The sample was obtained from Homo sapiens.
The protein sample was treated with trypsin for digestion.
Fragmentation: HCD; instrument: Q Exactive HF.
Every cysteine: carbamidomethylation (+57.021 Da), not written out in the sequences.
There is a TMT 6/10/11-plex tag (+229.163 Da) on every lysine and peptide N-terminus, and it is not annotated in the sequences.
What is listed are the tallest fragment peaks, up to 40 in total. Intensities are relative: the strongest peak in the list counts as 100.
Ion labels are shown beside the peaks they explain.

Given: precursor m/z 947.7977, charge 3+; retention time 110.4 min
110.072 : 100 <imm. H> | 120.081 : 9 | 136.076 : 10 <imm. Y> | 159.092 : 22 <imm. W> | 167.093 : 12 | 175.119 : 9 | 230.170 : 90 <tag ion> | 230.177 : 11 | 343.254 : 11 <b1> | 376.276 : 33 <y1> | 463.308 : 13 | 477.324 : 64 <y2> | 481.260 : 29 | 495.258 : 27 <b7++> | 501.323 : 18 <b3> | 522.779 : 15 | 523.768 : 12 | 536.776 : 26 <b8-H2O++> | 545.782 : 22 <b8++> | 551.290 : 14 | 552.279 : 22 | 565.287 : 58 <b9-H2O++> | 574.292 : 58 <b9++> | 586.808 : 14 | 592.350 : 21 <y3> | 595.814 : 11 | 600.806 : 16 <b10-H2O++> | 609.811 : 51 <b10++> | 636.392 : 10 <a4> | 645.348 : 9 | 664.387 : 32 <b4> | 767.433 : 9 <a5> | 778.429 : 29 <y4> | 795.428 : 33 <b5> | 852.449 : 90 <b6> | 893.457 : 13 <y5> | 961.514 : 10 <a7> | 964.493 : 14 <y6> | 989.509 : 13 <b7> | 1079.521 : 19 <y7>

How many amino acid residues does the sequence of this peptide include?
A total of 21 residues.

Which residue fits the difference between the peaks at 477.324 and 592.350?
Spacing 115.026 -> aspartate (D), residue mass 115.027.

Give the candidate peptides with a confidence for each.
LGTYMGHTGAVWCVDADWDTK
Confidence: 99%